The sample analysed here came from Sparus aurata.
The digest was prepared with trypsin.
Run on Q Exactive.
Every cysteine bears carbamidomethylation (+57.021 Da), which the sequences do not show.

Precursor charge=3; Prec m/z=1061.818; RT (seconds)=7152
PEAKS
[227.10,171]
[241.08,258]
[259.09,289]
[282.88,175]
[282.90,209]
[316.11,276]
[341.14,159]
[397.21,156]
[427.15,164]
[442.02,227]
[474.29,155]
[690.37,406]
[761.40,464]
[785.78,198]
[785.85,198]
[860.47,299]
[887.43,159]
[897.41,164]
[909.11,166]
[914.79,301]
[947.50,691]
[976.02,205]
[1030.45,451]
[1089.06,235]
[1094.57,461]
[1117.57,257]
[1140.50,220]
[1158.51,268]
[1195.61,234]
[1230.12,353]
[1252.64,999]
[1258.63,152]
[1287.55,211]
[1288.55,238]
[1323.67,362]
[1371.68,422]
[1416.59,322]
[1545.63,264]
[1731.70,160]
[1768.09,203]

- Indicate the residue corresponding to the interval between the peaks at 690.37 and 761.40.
  The gap comes to 71.03. The residue that fits is alanine (A), residue mass 71.04.

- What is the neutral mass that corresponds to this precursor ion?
  A neutral mass of 3182.432 Da follows from (m/z − 1.00728) × 3.

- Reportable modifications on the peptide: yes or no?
  The answer is no.

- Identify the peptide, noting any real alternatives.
  1) ELTDRNWDQEEEGEEAGTFSVASEDVLK (99%)

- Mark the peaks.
  - 1252.64: y12
- 947.50: y9
- 761.40: y7
- 1094.57: y10
- 1030.45: b8
- 690.37: y6
- 1323.67: y13
- 1416.59: b11
- 860.47: y8
- 259.09: EE internal
- 316.11: EEG internal
- 1158.51: b9
- 1545.63: b12
- 241.08: EE-H2O internal
- 1288.55: b10 13C
- 1195.61: y11
- 1140.50: b9-H2O
- 1287.55: b10
- 897.41: b7-H2O
- 1731.70: b14
- 474.29: y4

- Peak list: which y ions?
  y4, y6, y7, y8, y9, y10, y11, y12 and y13.